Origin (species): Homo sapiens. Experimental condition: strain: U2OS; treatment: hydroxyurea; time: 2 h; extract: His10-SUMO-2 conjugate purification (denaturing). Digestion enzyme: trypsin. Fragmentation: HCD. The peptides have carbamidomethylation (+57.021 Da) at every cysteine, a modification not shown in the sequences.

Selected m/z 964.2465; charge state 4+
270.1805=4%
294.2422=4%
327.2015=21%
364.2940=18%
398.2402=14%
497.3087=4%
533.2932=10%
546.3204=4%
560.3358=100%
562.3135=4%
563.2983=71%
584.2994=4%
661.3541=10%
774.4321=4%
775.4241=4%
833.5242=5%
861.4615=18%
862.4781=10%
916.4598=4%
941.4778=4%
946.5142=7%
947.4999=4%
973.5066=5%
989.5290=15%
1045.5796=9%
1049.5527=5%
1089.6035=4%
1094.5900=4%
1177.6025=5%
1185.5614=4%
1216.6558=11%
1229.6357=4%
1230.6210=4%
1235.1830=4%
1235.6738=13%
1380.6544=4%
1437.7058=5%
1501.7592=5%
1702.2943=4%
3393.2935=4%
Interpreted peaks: {"270.1805": "b2", "327.2015": "b3", "398.2402": "b4", "497.3087": "b5", "533.2932": "y5", "661.3541": "y6", "774.4321": "y7", "861.4615": "y8", "989.5290": "y9", "1216.6558": "y12", "1230.6210": "y22++", "1380.6544": "y25++"}
Possible peptides:
1. [+43.0058]-IIGAVDQIQLTQAQLEERQAEMEGAVQSIQGELSK (90%)
Theoretical neutral mass: 3852.9527 Da; Source protein: Caveolae-associated protein 1 (CAVIN1, Q6NZI2); Organism: Homo sapiens